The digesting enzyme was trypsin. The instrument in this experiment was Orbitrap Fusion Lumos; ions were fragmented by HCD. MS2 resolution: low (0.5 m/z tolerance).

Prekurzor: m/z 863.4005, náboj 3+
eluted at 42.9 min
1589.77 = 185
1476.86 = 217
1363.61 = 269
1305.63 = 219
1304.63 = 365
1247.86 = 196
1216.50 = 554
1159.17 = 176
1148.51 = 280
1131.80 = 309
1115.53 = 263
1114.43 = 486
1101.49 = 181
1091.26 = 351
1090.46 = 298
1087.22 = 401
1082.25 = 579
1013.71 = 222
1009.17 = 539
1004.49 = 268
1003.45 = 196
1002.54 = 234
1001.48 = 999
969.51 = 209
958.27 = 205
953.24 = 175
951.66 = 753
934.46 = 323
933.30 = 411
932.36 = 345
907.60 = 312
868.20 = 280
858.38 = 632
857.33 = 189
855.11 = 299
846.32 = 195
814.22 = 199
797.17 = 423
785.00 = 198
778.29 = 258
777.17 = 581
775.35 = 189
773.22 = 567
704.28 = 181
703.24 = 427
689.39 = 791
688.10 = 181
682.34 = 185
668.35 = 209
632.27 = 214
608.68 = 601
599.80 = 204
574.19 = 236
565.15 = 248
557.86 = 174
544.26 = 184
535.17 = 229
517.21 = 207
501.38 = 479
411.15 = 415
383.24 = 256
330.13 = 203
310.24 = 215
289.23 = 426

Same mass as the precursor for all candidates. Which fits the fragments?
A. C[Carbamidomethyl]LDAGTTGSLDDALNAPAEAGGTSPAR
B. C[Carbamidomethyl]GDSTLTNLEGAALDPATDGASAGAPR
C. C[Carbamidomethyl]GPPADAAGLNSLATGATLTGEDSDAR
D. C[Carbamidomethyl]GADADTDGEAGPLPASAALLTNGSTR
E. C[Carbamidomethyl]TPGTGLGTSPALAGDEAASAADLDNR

Option E.

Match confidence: 99%
Peak identities:
y2: 289.23
y4: 517.21
b6: 574.19
y5: 632.27
y14(2+): 688.10
y6: 703.24
y6 M+1: 704.28
prec-H2O(3+): 857.33
y9 or b10: 932.36
y20(2+): 951.66
y10: 1003.45
y23(2+): 1087.22
y11-H2O: 1114.43
y13: 1304.63
y13 M+1: 1305.63